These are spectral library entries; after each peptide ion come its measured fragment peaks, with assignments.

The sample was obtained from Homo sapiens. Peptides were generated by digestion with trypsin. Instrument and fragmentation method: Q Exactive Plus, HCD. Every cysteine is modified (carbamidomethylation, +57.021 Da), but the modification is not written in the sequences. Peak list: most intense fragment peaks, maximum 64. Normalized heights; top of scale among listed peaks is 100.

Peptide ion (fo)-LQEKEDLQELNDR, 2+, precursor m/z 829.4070
101.0713 : 20.93 = imm(Q)
102.0553 : 12.51 = imm(E)
110.0716 : 10.18
114.0916 : 7.87 = a1
120.0809 : 9.77
129.0660 : 24.21
129.1023 : 100.00
130.0863 : 9.87
136.0758 : 15.11
142.0865 : 15.56 = b1
147.1127 : 24.81
159.1126 : 32.12
171.1129 : 8.88
175.1188 : 74.66 = y1
201.1237 : 9.20 = internal DL-CO
215.1386 : 21.66 = internal EL-CO
226.1191 : 12.72
229.1188 : 8.82 = internal DL
240.1338 : 48.62 = internal EK-H2O
241.0816 : 22.60
242.1502 : 26.41 = a2
243.1342 : 9.10 = internal EL
245.0767 : 27.44 = internal ED
252.1331 : 19.13 = b2-H2O
258.1089 : 13.76 = internal QE
258.1443 : 12.04 = internal EK
260.1970 : 30.35
270.1444 : 81.97 = b2
358.1611 : 16.28 = internal EDL
371.2298 : 9.92
372.2236 : 19.01
381.1778 : 9.75 = b3-H2O
389.2381 : 8.01
399.1837 : 15.92 = b3
404.1877 : 25.49 = y3
441.1976 : 30.92
509.2748 : 10.01 = b4-H2O
517.2730 : 26.33 = y4
570.2385 : 22.00
630.3083 : 24.46 = y10^2
630.8182 : 18.05
638.3141 : 11.50 = b5-H2O
646.3177 : 34.72 = y5
656.3222 : 23.46 = b5
695.3408 : 9.34
699.4771 : 12.06
757.3547 : 12.19 = y6-NH3
771.3465 : 20.67 = b6
774.3746 : 43.08 = y6
799.4302 : 10.13
812.3961 : 7.88
820.3895 : 21.00 = precursor-H2O^2
820.8941 : 26.51 = precursor-NH3^2
844.9432 : 8.08
858.4424 : 8.10
887.4537 : 54.28 = y7
945.4716 : 11.68
985.4649 : 9.56 = y8-NH3
1002.4839 : 77.65 = y8
1113.5122 : 13.21 = y9-H2O
1114.4980 : 11.80 = y9-NH3
1131.5250 : 88.98 = y9
1259.6240 : 31.52 = y10
1388.6592 : 13.60 = y11
Confidence: probable, 90%